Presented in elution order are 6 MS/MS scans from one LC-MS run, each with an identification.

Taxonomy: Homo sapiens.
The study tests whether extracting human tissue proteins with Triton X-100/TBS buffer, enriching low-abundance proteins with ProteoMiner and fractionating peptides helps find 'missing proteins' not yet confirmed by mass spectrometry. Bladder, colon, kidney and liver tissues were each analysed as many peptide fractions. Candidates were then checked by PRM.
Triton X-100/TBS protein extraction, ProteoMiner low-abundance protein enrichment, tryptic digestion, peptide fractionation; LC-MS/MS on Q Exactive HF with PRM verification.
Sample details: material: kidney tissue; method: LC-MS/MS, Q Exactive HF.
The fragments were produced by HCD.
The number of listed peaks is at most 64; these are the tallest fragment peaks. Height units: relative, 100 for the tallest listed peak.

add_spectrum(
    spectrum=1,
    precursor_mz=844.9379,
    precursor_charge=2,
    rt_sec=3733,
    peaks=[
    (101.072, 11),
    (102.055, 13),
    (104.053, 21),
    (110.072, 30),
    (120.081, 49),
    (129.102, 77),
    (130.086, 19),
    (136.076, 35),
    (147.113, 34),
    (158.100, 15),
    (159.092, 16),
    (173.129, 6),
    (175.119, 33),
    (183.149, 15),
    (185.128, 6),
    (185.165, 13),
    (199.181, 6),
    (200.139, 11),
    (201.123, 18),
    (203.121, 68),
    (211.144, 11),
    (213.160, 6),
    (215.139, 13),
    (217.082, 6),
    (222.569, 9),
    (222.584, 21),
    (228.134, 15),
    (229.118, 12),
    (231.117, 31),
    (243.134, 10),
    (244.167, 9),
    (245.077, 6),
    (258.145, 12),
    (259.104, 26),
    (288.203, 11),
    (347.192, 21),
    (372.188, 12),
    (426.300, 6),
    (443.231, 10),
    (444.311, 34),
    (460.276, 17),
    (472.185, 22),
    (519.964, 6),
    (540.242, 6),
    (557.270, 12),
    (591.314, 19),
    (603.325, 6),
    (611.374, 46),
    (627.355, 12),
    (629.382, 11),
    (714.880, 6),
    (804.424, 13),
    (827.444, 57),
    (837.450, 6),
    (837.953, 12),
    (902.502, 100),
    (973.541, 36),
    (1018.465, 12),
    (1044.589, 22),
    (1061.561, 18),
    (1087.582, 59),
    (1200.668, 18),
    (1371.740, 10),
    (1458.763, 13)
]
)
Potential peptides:
1. MVSGNLNAPTIMIAEK | 99%
Annotation: 102.055 = immonium E, 104.053 = immonium M, 129.102 = y_1-H2O, 130.086 = y_1-NH3, 147.113 = y_1, 203.121 = a_2, 231.117 = b_2, 258.145 = y_2-H2O, 259.104 = internal SGN, 347.192 = y_3, 372.188 = internal SGNL, 443.231 = internal PTIM, 460.276 = y_4, 472.185 = b_5-NH3, 591.314 = y_5, 627.355 = internal PTIMIA, 902.502 = y_8, 973.541 = y_9, 1087.582 = y_10, 1200.668 = y_11, 1371.740 = y_13, 1458.763 = y_14

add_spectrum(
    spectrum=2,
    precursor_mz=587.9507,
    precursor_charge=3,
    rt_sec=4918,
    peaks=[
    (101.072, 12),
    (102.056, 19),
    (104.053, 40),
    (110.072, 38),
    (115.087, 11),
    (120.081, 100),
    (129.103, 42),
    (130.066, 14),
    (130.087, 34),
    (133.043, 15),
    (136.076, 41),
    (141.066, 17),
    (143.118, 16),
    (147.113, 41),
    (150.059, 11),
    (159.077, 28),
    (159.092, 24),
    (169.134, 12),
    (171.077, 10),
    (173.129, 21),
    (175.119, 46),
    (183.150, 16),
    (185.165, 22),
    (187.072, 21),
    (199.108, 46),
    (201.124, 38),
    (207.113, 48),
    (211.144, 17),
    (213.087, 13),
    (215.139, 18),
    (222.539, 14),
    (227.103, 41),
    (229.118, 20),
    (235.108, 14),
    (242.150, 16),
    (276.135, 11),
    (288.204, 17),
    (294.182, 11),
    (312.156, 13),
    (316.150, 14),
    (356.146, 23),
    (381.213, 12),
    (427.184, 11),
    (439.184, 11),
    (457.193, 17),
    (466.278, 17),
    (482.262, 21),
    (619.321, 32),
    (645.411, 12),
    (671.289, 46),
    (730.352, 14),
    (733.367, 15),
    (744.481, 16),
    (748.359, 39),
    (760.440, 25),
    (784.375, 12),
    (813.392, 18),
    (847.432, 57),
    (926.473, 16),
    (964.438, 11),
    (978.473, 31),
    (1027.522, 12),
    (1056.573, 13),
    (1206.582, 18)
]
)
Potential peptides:
1. PEETVDLMVEHTSFK | 99%
Annotation: 102.056 = immonium E, 104.053 = immonium M, 110.072 = immonium H, 120.081 = immonium F, 129.103 = y_1-H2O, 130.087 = y_1-NH3, 147.113 = y_1, 173.129 = internal TV-CO, 199.108 = a_2, 201.124 = internal TV, 207.113 = internal SF-CO, 227.103 = b_2, 229.118 = internal DL, 235.108 = internal SF, 294.182 = y_2, 316.150 = internal TVD, 356.146 = b_3, 381.213 = y_3, 439.184 = b_4-H2O, 457.193 = b_4, 482.262 = y_4, 619.321 = y_5, 671.289 = b_6, 730.352 = y_6-H2O, 748.359 = y_6, 784.375 = b_7, 847.432 = y_7, 978.473 = y_8, 1206.582 = y_10

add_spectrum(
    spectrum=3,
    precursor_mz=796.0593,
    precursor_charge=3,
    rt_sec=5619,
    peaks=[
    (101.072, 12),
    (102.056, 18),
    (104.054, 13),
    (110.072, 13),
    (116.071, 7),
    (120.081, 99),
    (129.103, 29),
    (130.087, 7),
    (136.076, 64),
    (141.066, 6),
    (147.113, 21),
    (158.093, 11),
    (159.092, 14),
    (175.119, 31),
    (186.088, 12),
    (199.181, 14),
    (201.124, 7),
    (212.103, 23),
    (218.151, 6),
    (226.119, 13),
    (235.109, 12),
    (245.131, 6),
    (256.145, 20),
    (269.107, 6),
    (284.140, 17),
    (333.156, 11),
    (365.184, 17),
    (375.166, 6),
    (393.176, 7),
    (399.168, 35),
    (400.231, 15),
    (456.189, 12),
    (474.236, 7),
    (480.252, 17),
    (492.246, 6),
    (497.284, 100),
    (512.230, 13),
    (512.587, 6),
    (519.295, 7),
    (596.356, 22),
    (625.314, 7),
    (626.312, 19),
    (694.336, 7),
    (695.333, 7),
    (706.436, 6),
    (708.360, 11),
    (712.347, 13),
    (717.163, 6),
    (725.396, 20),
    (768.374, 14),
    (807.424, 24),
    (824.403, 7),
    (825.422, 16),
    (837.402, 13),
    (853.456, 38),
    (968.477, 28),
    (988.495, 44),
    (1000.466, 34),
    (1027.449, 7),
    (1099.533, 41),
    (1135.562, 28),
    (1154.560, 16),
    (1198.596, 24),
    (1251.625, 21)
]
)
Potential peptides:
1. C(cam)THILSLYFPWDGAEVPPQR | 99%
Annotation: 101.072 = immonium Q, 102.056 = immonium E, 110.072 = immonium H, 120.081 = immonium F, 136.076 = immonium Y, 158.093 = y_1-NH3, 159.092 = immonium W, 175.119 = y_1, 201.124 = internal LS, 226.119 = internal PQ, 245.131 = internal FP, 256.145 = internal PW-CO, 284.140 = internal PW, 399.168 = internal PWD, 400.231 = y_3, 456.189 = internal PWDG, 497.284 = y_4, 512.230 = b_4, 596.356 = y_5, 625.314 = b_5, 626.312 = y_11^2, 694.336 = b_6-H2O, 712.347 = b_6, 725.396 = y_6, 807.424 = b_7-H2O, 853.456 = y_8, 968.477 = y_9, 988.495 = b_8, 1135.562 = b_9, 1154.560 = y_10, 1251.625 = y_11

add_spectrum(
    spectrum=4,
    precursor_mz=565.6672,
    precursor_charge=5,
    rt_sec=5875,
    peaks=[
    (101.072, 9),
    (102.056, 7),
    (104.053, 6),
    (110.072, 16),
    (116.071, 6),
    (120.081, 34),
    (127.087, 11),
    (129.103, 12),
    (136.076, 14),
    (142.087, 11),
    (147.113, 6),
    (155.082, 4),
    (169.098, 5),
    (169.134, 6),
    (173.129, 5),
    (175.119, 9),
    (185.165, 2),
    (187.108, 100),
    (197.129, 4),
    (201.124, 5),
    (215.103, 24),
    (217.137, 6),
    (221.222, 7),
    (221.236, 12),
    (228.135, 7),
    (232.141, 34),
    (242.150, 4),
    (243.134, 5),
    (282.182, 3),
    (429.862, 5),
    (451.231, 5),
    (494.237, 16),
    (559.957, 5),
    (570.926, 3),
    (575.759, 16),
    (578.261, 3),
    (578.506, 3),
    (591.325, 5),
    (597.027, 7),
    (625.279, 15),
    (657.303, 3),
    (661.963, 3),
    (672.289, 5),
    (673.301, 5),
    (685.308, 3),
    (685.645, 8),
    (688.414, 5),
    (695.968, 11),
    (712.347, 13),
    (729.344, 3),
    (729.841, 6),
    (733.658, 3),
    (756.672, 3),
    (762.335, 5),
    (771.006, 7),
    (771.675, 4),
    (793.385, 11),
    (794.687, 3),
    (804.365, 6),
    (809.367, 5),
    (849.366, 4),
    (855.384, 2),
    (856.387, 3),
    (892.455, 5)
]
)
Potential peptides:
1. VLC(cam)VQ(deam)IAGLC(cam)HDLGHGPFSHMFDGR | 85%
2. VLC(cam)VQIAGLC(cam)HDLGHGPFSHMFDGR with an M+1 precursor | 5%
A deamidated peptide is hard to tell from a heavier isotope of the unmodified one.
Annotation (top candidate): 104.053 = immonium M, 110.072 = immonium H, 120.081 = immonium F, 175.119 = y_1, 185.165 = a_2, 232.141 = y_2, 242.150 = internal IAG, 429.862 = y_11^3, 494.237 = y_4, 575.759 = y_10^2, 625.279 = y_5, 729.344 = y_13^2, 762.335 = y_6, 849.366 = y_7, 855.384 = y_15^2

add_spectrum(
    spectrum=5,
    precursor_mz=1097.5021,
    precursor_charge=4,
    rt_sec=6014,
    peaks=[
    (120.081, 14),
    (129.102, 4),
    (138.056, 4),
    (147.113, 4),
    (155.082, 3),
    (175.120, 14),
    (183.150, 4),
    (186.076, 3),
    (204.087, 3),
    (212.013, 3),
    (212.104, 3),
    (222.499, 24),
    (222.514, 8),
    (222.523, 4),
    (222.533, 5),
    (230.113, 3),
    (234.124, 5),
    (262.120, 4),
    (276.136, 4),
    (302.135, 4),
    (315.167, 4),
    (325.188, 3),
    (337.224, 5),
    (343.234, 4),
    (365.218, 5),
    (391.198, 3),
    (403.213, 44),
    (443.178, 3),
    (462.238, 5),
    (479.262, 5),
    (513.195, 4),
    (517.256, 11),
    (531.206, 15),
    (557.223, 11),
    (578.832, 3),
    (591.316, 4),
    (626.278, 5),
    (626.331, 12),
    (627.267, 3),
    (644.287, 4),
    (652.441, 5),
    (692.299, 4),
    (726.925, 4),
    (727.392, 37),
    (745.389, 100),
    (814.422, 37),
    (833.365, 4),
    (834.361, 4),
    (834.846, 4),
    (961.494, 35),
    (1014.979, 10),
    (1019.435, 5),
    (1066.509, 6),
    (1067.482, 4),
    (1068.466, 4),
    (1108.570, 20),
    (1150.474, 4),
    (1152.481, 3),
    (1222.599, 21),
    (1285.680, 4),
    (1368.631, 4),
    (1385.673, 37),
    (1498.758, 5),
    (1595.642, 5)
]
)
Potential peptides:
1. (ac)-GGSSFQSTTGHC(cam)VHMRGLPYRATENDIYNFFSPLNPMR | 90%
Annotation: 120.081 = immonium F, 175.120 = y_1, 212.104 = internal NP, 234.124 = internal NF-CO, 262.120 = internal NF, 276.136 = internal FQ, 302.135 = internal ATE, 325.188 = internal PLN, 391.198 = internal IYN, 403.213 = y_3, 517.256 = y_4, 727.392 = y_6, 814.422 = y_7, 961.494 = y_8, 1014.979 = y_17^2, 1108.570 = y_9, 1222.599 = y_10, 1368.631 = y_11-NH3, 1385.673 = y_11, 1498.758 = y_12

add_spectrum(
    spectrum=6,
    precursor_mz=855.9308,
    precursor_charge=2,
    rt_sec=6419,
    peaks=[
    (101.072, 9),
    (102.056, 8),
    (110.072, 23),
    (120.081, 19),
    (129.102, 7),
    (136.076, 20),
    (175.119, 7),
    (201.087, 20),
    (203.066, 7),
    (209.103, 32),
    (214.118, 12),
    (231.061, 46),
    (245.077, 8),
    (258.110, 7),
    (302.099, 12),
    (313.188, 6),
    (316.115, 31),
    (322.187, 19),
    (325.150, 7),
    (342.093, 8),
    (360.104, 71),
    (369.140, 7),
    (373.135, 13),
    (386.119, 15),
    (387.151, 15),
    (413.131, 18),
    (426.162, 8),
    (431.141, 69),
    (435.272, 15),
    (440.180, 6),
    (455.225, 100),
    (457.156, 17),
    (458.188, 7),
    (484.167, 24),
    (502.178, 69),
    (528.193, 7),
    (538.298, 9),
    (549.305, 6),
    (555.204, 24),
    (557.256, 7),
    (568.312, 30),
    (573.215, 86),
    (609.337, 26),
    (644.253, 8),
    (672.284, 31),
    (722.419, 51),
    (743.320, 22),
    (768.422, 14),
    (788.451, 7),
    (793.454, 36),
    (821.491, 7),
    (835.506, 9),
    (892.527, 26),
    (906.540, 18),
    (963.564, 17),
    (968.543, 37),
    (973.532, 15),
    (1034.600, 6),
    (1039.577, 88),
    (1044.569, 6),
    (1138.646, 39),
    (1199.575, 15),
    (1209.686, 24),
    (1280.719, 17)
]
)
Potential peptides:
1. DDEAAAVALSSLIHALD | 99%
Annotation: 102.056 = immonium E, 110.072 = immonium H, 201.087 = internal EA, 203.066 = a_2, 209.103 = internal HA, 214.118 = internal AAA, 231.061 = b_2, 245.077 = internal DE, 313.188 = internal AAAV, 316.115 = internal DEA, 322.187 = internal IHA, 342.093 = b_3-H2O, 360.104 = b_3, 387.151 = internal DEAA, 413.131 = b_4-H2O, 431.141 = b_4, 435.272 = internal LIHA, 455.225 = y_4, 484.167 = b_5-H2O, 502.178 = b_5, 555.204 = b_6-H2O, 568.312 = y_5, 573.215 = b_6, 672.284 = b_7, 743.320 = b_8, 768.422 = y_7, 968.543 = y_9, 1039.577 = y_10, 1138.646 = y_11, 1209.686 = y_12, 1280.719 = y_13